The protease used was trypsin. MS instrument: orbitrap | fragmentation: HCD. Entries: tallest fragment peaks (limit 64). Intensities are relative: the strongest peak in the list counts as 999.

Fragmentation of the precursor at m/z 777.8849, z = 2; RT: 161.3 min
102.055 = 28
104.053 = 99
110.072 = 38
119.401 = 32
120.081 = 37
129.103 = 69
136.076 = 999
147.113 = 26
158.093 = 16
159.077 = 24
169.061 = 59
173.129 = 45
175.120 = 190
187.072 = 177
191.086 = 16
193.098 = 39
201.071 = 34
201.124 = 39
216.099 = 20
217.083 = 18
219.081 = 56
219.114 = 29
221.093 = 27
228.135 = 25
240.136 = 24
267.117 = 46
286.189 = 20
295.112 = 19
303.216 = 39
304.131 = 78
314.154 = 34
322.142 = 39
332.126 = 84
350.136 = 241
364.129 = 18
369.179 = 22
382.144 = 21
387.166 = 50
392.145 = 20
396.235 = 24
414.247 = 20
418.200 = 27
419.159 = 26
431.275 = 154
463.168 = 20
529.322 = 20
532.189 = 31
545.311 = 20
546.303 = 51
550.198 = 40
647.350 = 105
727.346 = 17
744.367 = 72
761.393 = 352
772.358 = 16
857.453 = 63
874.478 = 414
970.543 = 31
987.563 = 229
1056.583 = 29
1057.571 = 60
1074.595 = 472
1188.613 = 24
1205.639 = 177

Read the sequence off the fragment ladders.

Precursor m/z 777.8849 at 2+ works out to 1553.755 Da neutral mass.

y ions: C-terminus first, starting mass water plus a proton (19.018):
y1 175.120: +156.102 = R
y2 303.216: +128.096 = K
y3 431.275: +128.059 = Q
y4 546.303: +115.028 = D
y5 647.350: +101.047 = T
y6 761.393: +114.043 = N
y7 874.478: +113.085 = L/I
y8 987.563: +113.085 = L/I
y9 1074.595: +87.032 = S
y10 1205.639: +131.044 = M
Step from the final y ion to the whole peptide (MH+): 349.12 = a gap (could be W + Y, in either order)

Starting from a proton (1.007), the b series reads from the N-terminus:
b(n) 187.072: +186.065 = a gap (could be W, or A + D, or E + G, in either order)
b(n) 350.136: +163.064 = Y

These steps get as far as [186.065]YMSLLNTDQKR, leaving the gaps open. Each L may be isoleucine.

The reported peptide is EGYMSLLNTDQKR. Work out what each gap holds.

Gap 186.065 -> EG (186.064)
Whole peptide: calculated 1553.751 Da, measured 1553.755.

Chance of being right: 99%
Peaks accounted for:
ion	m/z
immonium Y	136.076
y9	1074.595
y7	874.478
y6	761.393
b3	350.136
y8	987.563
y1	175.120
b2	187.072
y10	1205.639
y3	431.275
y5	647.350
immonium M	104.053
b3-H2O	332.126
y6-NH3	744.367
y7-NH3	857.453
y9-NH3	1057.571
b2-H2O	169.061
int MS	219.081
y4	546.303
int YM-CO	267.117
int SL-CO	173.129
b5-H2O	550.198
int GY-CO	193.098
int SL	201.124
y2	303.216
a3	322.142
int MS-H2O	201.071
y8-NH3	970.543
y9-H2O	1056.583
a1	102.055
int GY	221.093
int LN	228.135
y10-NH3	1188.613
a2	159.077
int YMS	382.144
y3-NH3	414.247
b4-H2O	463.168
y2-NH3	286.189
int NT	216.099
int YM	295.112
int TD	217.083
int MS-CO	191.086
y1-NH3	158.093